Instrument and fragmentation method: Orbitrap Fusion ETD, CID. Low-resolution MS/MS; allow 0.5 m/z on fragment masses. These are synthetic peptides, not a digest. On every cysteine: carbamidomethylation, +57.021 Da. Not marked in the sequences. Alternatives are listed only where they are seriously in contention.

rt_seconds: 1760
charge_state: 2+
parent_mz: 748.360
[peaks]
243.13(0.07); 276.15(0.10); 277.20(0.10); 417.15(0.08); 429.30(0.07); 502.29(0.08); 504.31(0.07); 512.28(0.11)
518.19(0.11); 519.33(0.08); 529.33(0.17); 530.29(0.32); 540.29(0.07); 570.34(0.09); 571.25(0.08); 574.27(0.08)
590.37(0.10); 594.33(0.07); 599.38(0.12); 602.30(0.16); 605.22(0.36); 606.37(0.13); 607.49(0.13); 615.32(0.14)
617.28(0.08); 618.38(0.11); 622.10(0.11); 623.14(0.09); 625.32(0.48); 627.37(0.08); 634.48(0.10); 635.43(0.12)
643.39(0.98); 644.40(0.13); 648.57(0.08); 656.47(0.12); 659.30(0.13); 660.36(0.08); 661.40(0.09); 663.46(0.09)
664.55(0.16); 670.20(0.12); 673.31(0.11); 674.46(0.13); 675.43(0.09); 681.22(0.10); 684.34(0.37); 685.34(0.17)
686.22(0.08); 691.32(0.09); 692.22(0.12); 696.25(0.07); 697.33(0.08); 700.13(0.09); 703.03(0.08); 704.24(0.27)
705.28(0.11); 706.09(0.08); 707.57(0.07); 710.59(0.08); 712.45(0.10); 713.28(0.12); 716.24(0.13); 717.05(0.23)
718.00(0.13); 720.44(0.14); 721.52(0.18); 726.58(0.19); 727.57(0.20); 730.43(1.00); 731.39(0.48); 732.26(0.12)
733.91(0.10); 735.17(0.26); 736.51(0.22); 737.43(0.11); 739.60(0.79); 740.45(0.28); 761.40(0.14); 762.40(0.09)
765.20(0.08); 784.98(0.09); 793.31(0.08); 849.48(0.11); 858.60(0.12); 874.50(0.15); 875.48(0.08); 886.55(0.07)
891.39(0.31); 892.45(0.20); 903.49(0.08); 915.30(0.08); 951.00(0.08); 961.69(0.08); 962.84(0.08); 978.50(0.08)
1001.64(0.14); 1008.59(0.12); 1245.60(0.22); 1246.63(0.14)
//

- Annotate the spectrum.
  y2 = 243.13, y4 = 518.19, y5 = 605.22, y6 = 704.24, y7 = 761.40, y8 = 874.50, y11 = 1245.60, b5 = 622.10, b6 = 735.17, b8 = 891.39, b9 = 978.50, b11 2+ = 627.37, a5 = 594.33, parent-H2O 2+ = 739.60, y5 13C = 606.37, y6 13C = 705.28, y7 13C = 762.40, y8 13C = 875.48, b8 13C = 892.45, y11 13C = 1246.63

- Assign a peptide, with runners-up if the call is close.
    HIENQLGVSFQSH [fairly high]

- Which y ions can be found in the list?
  y2, y4, y5, y6, y7, y8 and y11.